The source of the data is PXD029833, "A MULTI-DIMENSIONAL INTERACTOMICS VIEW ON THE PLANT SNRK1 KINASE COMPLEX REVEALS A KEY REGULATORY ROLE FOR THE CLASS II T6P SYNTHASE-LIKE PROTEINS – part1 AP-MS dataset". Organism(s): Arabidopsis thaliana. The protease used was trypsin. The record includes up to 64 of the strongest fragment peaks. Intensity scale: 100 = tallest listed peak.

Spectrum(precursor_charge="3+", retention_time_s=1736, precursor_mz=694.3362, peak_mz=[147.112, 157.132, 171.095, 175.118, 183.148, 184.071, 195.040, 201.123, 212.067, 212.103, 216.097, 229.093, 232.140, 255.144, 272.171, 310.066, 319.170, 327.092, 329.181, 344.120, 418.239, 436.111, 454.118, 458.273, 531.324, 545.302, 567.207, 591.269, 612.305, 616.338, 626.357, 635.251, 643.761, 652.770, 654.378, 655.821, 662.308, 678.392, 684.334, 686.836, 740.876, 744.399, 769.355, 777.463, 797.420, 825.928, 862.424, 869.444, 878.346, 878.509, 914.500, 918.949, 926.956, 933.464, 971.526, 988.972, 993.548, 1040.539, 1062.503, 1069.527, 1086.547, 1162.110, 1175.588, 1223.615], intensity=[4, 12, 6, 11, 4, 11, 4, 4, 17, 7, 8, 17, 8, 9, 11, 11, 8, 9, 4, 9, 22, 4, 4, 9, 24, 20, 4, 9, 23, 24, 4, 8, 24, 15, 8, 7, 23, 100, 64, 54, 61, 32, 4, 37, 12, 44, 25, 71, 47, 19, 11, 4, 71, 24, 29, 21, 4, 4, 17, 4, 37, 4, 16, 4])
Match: NNDSGLLGSHN[Deamidated]GGLGAASSVPR
Conf.: high, 99%
Mods: deamidation on N11 | Elemental formula: C84H137N29O33 | Calculated mass: 2079.9934 Da | Share of listed intensity explained: 49% | Backbone bonds with an ion: 17 of 21 | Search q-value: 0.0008 | Measured neutral mass: 2079.987 Da
Annotation:
- 175.118: y1
- 272.171: y2
- 458.273: y4
- 545.302: y5
- 616.338: y6
- 744.399: y8
- 914.500: y10
- 971.526: y11
- 1086.547: y12
- 1223.615: y13
- 612.305: y13(2+)
- 655.821: y14(2+)
- 684.334: y15(2+)
- 740.876: y16(2+)
- 797.420: y17(2+)
- 825.928: y18(2+)
- 869.444: y19(2+)
- 926.956: y20(2+)
- 229.093: b2
- 344.120: b3
- 255.144: y2-NH3
- 1069.527: y12-NH3
- 212.067: b2-NH3
- 327.092: b3-NH3